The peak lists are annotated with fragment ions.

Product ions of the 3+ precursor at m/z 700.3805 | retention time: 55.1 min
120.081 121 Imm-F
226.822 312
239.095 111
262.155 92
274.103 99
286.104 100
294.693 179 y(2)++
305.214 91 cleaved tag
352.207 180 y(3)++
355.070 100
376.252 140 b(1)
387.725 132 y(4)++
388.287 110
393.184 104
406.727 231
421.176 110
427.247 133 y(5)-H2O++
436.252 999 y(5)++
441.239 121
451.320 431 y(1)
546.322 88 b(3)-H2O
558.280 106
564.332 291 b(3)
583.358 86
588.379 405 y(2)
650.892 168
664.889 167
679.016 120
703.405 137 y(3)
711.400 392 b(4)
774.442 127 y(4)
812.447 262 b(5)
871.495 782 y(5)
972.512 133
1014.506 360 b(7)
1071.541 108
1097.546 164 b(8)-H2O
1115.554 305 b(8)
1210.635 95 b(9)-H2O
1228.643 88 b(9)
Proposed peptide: (tmtpro)-ASTFTSDTLPADHK(tmtpro)
Estimated probability: 0.99
Lower-ranked matches: none
Chemical formula: C80[13C]14H149N19[15N]4O30
Mass error: +0.2 ppm
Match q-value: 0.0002
Neutral mass: 2098.120 Da

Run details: Enzyme used for proteolysis: trypsin. What were the spectra measured on? Orbitrap Fusion Lumos.